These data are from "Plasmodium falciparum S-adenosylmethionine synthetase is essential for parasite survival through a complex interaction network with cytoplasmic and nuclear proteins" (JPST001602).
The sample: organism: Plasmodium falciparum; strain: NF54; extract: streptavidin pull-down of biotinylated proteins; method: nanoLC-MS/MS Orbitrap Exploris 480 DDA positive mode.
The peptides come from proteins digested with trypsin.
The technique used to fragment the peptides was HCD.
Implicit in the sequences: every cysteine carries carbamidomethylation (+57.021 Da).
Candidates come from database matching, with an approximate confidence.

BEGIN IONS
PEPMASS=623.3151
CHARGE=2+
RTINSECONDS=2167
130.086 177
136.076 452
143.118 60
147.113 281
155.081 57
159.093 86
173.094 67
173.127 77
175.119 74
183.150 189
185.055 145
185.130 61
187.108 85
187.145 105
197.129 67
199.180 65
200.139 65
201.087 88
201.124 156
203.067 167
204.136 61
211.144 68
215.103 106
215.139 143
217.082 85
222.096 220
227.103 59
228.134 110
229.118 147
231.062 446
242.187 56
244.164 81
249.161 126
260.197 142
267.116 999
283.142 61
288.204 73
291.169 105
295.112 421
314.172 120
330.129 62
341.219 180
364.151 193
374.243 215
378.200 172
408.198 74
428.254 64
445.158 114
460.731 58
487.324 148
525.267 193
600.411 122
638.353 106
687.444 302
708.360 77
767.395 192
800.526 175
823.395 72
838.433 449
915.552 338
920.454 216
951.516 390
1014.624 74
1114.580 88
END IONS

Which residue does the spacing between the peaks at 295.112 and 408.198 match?
The peaks are 113.086 apart, matching leucine or isoleucine (L/I) with residue mass 113.084.

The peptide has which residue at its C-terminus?
K, that is, lysine.

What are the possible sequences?
MYLAEIFSSGK
ID confidence: 0.99

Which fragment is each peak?
- 147.113: y1
- 204.136: y2
- 291.169: y3
- 378.200: y4
- 525.267: y5
- 638.353: y6
- 767.395: y7
- 838.433: y8
- 951.516: y9
- 1114.580: y10
- 295.112: b2
- 408.198: b3
- 130.086: y1-NH3
- 187.108: y2-NH3
- 267.116: a2
- 173.094: int(AE-CO)
- 185.130: int(LA)
- 201.087: int(AE)
- 314.172: int(LAE)
- 136.076: imm Y

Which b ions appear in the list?
b2 and b3.

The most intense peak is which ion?
m/z 267.116: a2, the first 2 residues (MY), charge 1+, minus CO.

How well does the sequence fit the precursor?
The calculated value is m/z 623.3128, and the resulting error is +3.6 ppm.

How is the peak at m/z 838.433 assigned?
m/z 838.433 = y8; the last 8 residues (AEIFSSGK), charge 1+.